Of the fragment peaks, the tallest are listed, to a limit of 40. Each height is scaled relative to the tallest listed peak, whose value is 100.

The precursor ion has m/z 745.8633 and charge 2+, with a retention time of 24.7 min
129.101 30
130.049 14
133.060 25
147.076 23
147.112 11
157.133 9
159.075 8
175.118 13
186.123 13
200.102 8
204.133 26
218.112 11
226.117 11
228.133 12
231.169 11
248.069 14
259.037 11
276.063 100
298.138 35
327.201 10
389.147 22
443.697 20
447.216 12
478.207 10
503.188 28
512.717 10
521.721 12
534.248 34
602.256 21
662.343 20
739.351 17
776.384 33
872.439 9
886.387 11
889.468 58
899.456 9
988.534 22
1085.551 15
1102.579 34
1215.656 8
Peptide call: DC(+57.02)LNVLNKSNEGK
Estimated probability: 99%
Other contenders: none in contention
PTMs: carbamidomethylation on C2
Monoisotopic mass: 1489.7195 Da
Share of listed intensity explained: 67%
Protein: Prefoldin subunit 5 (PFDN5, Q99471)
Location: 48-60
Precursor neutral mass: 1489.712 Da
Stretches of unproven order: D1-C2, N10-E11
Peak identities: b2 = 276.063, y8 = 889.468, y5 = 534.248, y10 = 1102.579, y7 = 776.384, y1-H2O = 129.101, b4 = 503.188, y2 = 204.133, b3 = 389.147, y9 = 988.534, b5 = 602.256, y6 = 662.343, y10-NH3 = 1085.551, a2 = 248.069, y2-H2O = 186.123, LN internal = 228.133, y4 = 447.216, y1 = 147.112, LNV internal = 327.201, y8-NH3 = 872.439, y11 = 1215.656

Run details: The specimen is from Homo sapiens. The sample: clinical group: histologically normal; time: fetal; material: testis; extract: basic reversed-phase peptide fractionation; method: basic reversed-phase fractionation, LTQ Orbitrap Elite; fraction: 24. Enzyme: trypsin. Peptide fragmentation: HCD.